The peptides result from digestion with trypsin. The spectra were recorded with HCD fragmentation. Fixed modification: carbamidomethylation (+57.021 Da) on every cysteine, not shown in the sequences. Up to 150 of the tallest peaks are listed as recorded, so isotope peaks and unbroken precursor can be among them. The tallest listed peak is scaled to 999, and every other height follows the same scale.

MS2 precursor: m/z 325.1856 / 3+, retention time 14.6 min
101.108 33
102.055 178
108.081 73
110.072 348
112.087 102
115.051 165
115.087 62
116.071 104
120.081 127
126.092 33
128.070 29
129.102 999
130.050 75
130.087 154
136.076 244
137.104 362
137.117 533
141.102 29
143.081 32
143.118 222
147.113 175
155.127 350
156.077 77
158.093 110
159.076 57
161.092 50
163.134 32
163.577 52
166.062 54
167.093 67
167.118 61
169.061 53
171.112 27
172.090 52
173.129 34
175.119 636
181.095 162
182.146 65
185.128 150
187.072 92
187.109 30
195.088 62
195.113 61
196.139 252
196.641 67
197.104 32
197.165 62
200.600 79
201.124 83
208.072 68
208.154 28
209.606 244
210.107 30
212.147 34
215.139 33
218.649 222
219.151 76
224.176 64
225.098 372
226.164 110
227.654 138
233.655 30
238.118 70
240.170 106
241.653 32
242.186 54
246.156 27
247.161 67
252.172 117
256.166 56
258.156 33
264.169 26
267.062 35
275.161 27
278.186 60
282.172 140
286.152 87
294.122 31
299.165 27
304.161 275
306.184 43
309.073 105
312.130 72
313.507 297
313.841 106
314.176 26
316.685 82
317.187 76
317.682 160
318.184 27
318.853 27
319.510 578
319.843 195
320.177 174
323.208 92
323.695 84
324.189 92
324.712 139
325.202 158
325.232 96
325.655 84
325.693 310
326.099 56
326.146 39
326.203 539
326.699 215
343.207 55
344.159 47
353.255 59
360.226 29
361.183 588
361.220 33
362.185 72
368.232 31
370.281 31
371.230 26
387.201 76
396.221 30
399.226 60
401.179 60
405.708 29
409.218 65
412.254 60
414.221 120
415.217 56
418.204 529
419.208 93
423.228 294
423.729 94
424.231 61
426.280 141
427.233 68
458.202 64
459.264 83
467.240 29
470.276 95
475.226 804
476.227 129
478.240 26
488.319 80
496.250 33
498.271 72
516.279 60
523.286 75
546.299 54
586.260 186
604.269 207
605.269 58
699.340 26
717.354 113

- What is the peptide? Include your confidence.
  {"KKLEGGGER": 0.99}

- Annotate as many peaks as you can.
  101.11 is a1, 102.06 is E immonium, 112.09 is R-NH3 immonium, 115.05 is GG internal, 129.10 is b2 2+, 158.09 is y1-NH3, 159.08 is EG-CO internal, 169.06 is EG-H2O internal, 172.09 is y3-H2O 2+, 175.12 is y1, 181.10 is y3 2+, 187.07 is EG internal, 200.60 is y4-H2O 2+, 209.61 is y4 2+, 210.11 is y4 2+ iso1, 238.12 is y5 2+, 240.17 is b2-NH3, 241.65 is b4-NH3 2+, 242.19 is KL internal, 286.15 is y2-H2O, 294.12 is y6-NH3 2+, 304.16 is y2, 319.51 is parent-NH3 3+, 319.84 is parent-NH3 3+ iso1, 320.18 is parent-NH3 3+ iso2, 344.16 is y3-NH3, 353.26 is b3-NH3, 361.18 is y3, 362.19 is y3 iso1, 370.28 is b3, 371.23 is KLE internal, 401.18 is y4-NH3, 414.22 is y8-H2O 2+, 418.20 is y4, 419.21 is y4 iso1, 423.23 is y8 2+, 423.73 is y8 2+ iso1, 424.23 is y8 2+ iso2, 458.20 is y5-NH3, 475.23 is y5, 476.23 is y5 iso1, 586.26 is y6-H2O, 604.27 is y6, 605.27 is y6 iso1, 699.34 is y7-H2O, 717.35 is y7